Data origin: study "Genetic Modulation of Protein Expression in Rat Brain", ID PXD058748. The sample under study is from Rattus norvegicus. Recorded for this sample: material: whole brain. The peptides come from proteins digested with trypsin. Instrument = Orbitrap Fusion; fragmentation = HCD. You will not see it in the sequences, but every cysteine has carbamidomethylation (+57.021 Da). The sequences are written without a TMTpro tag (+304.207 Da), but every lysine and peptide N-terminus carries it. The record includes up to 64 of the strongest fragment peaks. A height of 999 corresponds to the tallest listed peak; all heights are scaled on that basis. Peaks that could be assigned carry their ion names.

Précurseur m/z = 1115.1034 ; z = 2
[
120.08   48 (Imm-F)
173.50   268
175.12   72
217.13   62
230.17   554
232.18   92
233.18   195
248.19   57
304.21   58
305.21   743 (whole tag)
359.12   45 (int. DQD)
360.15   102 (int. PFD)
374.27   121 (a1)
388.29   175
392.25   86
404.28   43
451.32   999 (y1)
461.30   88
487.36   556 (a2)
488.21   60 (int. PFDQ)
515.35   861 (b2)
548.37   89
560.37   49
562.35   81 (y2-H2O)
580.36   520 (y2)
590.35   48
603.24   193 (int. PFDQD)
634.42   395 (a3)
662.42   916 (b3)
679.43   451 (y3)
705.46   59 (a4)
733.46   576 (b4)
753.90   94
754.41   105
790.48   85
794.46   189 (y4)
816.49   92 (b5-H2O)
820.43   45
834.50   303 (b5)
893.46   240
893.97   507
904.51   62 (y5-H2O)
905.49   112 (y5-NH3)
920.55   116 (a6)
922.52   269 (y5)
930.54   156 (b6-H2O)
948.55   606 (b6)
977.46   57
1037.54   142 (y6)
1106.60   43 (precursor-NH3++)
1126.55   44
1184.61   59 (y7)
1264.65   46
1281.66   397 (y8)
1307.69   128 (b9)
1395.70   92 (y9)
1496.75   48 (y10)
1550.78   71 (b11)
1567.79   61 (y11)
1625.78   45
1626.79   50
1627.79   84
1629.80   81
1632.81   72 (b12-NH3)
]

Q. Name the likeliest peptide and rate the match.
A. PLFATNPFDQDVEK
ID confidence: 99%